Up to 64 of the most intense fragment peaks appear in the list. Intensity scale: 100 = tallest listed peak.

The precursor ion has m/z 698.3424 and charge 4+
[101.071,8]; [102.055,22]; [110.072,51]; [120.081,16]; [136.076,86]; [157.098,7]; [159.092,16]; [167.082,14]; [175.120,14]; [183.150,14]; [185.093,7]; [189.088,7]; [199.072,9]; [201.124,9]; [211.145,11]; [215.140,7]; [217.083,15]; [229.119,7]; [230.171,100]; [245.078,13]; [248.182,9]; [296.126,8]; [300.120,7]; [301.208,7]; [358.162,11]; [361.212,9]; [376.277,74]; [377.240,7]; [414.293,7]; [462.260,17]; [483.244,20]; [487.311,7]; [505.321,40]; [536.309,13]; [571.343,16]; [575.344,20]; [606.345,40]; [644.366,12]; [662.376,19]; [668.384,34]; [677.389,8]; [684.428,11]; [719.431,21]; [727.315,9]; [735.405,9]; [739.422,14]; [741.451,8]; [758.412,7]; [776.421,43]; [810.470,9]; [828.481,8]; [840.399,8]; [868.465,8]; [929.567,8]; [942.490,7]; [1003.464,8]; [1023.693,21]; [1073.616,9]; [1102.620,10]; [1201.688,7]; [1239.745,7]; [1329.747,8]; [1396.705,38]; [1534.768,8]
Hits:
  [+229.1629]-MTLSNPSELDELM[+15.9949]SEEAYEK[+229.1629] (prob. 0.99)
Mods: a TMT 6/10/11-plex tag on the N-terminus, oxidation on M13 and a TMT 6/10/11-plex tag on K20
Chemical formula: C113[13C]8H194N24[15N]2O44S2
Calculated mass: 2789.3393 Da
Precursor error: +0.4 ppm
Share of listed intensity explained: 48%
Cleavages seen: 10 of 19
Source protein: Glycine cleavage system H protein, mitochondrial (GCSH, P23434)
Neutral mass: 2789.340 Da
Matched peaks: 102.055 -> imm. E, 136.076 -> imm. Y, 230.171 -> tag ion, 358.162 -> ELD internal, 361.212 -> b1, 376.277 -> y1, 462.260 -> b2, 487.311 -> y2-H2O, 505.321 -> y2, 575.344 -> b3, 644.366 -> b4-H2O, 662.376 -> b4, 668.384 -> y3, 739.422 -> y4, 758.412 -> b5-H2O, 776.421 -> b5, 868.465 -> y5, 942.490 -> b7-H2O

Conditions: Species sampled: Homo sapiens. Recorded for this sample: strain: iPSC line with NKX2-1 GFP and SFTPC tdTomato reporters; material: iPSC-derived alveolar epithelial type 2 cells; genotype: doxycycline-inducible KRAS G12D in AAVS1; extract: whole proteome; tmt mix: doxycycline vs vehicle. Protease: trypsin. Note that the instrument was Q Exactive HF-X. Where isotope peaks gave a fragment's charge, it was converted to its singly charged m/z.